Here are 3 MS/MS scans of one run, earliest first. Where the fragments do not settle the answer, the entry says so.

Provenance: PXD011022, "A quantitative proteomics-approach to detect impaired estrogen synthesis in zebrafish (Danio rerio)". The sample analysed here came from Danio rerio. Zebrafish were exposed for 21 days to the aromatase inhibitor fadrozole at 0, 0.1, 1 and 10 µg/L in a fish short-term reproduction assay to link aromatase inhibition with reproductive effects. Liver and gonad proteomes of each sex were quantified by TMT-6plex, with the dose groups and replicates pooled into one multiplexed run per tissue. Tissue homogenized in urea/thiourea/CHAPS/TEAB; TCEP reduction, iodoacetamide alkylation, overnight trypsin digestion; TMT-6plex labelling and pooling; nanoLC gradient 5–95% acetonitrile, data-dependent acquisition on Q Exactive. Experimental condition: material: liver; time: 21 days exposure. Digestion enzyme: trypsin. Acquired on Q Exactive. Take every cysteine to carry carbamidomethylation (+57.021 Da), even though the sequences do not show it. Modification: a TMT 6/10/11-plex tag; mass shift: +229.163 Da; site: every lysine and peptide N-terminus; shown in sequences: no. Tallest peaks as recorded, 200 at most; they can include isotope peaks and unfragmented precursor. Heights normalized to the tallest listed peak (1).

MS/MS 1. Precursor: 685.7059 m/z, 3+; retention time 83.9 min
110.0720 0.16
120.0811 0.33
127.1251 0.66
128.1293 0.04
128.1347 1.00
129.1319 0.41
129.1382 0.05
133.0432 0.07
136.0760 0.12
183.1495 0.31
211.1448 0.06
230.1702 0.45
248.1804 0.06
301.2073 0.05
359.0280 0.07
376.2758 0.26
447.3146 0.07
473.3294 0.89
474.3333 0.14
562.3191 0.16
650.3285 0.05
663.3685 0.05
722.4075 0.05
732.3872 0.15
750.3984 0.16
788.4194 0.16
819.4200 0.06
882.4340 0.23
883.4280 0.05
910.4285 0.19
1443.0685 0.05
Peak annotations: 376.2758 (y1), 473.3294 (y2), 301.2073 (b1), 562.3191 (b3), 663.3685 (b4), 750.3984 (b5), 910.4285 (b6), 732.3872 (b5-H2O), 722.4075 (a5), 882.4340 (a6), 183.1495 (PI-CO internal), 211.1448 (PI internal), 120.0811 (imm F), 133.0432 (imm C(cam)), 230.1702 (whole tag), 127.1251 (reporter), 128.1293 (reporter), 128.1347 (reporter), 129.1319 (reporter), 129.1382 (reporter), 474.3333 (y2 isotope)
What it could be:
- AFNTSCPISDFIPK - probable
Precursor mass error: +2.2 ppm
Protein: Oxaloacetate tautomerase FAHD1, mitochondrial (fahd1, Q504E5)
Residues: 120-133

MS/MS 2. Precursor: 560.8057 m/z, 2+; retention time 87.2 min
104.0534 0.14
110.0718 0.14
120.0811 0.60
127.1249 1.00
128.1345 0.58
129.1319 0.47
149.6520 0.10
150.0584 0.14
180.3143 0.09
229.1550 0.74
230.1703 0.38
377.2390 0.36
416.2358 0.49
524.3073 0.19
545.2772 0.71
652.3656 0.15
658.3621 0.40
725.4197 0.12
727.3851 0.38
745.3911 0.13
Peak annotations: -
What it could be: unidentified

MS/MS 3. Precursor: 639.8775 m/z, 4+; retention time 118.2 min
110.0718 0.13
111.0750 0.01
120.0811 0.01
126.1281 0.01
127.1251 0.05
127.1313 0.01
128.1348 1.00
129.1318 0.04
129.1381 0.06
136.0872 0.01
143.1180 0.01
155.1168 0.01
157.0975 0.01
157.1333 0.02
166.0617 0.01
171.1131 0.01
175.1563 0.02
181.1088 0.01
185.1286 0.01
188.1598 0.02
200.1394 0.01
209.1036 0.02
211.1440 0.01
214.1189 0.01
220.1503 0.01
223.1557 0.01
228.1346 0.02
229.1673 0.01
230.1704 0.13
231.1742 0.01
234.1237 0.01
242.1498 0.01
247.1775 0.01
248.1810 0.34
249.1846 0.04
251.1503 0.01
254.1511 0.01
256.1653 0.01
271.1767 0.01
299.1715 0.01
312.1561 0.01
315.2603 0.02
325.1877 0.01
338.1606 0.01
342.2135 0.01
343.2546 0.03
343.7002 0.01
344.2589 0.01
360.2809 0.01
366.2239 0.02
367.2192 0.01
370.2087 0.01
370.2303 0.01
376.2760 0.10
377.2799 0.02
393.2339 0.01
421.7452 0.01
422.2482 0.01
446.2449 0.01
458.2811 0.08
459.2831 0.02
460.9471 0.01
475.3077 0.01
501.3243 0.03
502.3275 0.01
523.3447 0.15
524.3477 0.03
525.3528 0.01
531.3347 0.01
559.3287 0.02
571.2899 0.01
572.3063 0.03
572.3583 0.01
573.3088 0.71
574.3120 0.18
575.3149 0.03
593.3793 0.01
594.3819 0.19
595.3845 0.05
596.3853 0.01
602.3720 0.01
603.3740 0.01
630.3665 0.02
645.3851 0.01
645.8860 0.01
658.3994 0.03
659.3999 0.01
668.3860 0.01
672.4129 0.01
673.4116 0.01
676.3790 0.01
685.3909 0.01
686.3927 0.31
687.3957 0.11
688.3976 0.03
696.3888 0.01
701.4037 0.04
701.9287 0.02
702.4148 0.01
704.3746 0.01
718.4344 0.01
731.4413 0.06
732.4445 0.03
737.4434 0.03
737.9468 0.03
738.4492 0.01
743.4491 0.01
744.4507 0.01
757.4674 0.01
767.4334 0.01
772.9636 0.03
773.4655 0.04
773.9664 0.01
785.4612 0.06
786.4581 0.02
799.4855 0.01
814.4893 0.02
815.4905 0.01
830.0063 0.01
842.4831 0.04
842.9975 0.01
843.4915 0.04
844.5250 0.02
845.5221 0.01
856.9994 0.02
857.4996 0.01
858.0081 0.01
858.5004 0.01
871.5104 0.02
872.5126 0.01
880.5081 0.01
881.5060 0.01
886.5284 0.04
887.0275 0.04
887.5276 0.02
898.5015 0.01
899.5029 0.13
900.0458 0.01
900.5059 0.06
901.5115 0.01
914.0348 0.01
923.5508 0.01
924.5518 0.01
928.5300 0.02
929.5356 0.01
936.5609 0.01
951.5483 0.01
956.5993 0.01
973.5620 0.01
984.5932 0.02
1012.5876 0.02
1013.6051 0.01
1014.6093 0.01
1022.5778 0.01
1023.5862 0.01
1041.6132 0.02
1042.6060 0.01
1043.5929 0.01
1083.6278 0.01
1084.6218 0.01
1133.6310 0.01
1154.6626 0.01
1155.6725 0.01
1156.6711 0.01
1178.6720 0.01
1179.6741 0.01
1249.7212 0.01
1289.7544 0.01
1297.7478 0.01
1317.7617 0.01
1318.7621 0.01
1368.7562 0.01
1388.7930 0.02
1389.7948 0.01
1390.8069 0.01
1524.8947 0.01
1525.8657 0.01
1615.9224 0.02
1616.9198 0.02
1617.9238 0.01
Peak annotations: -
What it could be: unassigned